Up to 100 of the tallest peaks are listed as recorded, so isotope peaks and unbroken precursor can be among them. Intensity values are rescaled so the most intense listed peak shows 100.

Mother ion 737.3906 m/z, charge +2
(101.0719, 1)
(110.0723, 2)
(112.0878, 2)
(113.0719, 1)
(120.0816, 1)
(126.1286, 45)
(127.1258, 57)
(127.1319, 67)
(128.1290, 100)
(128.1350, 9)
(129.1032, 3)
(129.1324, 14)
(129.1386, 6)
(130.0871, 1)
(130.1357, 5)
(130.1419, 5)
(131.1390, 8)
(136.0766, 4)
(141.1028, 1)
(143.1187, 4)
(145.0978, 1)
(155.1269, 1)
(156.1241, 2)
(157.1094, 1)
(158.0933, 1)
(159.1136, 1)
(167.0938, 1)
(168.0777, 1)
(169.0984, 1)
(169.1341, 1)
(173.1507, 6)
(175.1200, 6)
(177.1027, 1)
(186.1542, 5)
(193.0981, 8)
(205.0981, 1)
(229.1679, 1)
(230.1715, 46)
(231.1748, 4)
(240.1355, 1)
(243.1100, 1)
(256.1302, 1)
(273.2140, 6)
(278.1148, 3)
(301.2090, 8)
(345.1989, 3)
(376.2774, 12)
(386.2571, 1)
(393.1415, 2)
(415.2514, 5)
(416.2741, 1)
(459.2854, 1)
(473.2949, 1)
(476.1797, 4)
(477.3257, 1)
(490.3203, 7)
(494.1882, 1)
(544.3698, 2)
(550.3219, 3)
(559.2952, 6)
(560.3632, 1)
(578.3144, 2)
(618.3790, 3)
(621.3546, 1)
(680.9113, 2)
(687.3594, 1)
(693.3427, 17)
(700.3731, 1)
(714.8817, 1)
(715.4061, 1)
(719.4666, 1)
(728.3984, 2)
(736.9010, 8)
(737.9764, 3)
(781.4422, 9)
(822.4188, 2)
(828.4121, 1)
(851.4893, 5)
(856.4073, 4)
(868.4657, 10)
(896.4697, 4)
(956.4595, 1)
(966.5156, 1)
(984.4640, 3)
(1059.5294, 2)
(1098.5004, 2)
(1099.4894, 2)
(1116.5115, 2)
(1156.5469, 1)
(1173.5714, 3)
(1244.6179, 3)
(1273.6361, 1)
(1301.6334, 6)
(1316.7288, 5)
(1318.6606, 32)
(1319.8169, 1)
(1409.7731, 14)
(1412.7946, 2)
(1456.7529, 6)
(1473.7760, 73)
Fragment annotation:
376.2774	y1 +K(+229.16)
490.3203	y2 +N
618.3790	y3 +Q
781.4422	y4 +Y
896.4697	y5 +D
1059.5294	y6 +Y
1173.5714	y7 +N
301.2090	b1 +(+229.16)-A
415.2514	b2 +N
578.3144	b3 +Y
693.3427	b4 +D
856.4073	b5 +Y
984.4640	b6 +Q
1098.5004	b7 +N
473.2949	y2-NH3
1156.5469	y7-NH3
273.2140	a1
550.3219	a3
828.4121	a5
1473.7760	prec
393.1415	internal NYD
101.0719	Imm-Q
136.0766	Imm-Y
230.1715	cleaved tag
126.1286	reporter ion
127.1258	reporter ion
127.1319	reporter ion
128.1290	reporter ion
128.1350	reporter ion
129.1324	reporter ion
129.1386	reporter ion
130.1357	reporter ion
130.1419	reporter ion
131.1390	reporter ion
231.1748	cleaved tag isotope
Interpretation: (+229.16)-ANYDYQNK(+229.16) 99%
Modified residues: a TMT 6/10/11-plex tag on the N-terminus and a TMT 6/10/11-plex tag on K8
Elemental formula: C60[13C]8H102N14[15N]2O20
Calculated mass: 1472.7665 Da
Precursor mass error: +0.1 ppm
Cleavages seen: 7 of 7
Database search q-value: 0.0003
Source protein: D-alanine--D-alanine ligase (ddl, Q0K6M6)
Position in protein: 217-224
Termini: one end was not made by the enzyme

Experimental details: Biological source: Cupriavidus necator H16. Experimental condition: strain: H16; material: cells. The digest was prepared with trypsin. Spectra from Q Exactive. Charge deconvolution was applied to those fragments whose charge was readable.